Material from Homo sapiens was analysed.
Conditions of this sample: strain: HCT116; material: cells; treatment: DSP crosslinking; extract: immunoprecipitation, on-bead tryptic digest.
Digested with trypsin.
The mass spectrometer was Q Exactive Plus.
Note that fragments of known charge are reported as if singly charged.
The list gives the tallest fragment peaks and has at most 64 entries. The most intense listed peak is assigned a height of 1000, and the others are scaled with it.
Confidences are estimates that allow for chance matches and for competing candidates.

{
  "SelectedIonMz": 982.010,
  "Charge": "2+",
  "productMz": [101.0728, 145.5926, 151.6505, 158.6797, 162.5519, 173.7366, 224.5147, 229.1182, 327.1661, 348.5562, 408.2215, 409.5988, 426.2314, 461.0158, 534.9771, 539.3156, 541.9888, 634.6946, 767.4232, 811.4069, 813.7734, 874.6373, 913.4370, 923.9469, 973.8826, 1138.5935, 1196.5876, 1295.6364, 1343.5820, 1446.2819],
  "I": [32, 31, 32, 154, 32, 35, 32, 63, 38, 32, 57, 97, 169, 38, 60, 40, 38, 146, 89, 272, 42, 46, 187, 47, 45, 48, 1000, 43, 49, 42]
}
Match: VELPGTAVPSVPEDAAPASR
Chance of being right: 0.90
Other possibilities: none in contention
Theoretical neutral mass: 1962.0058 Da; Matched intensity: 63%; Backbone bonds with an ion: 5 of 19; Protein match: Solute carrier family 12 member 2 (SLC12A2, P55011); Taxon: Homo sapiens; Order not fixed by the main ion series: V1-E2, P4-A7, P9-V11, P12-R20
Assigned peaks: 1196.5876 -> y12 | 811.4069 -> y17++ | 913.4370 -> y9 | 426.2314 -> int PGTAV | 767.4232 -> b8 | 229.1182 -> b2 | 923.9469 -> y19-NH3++ | 1295.6364 -> y13 | 327.1661 -> int PGTA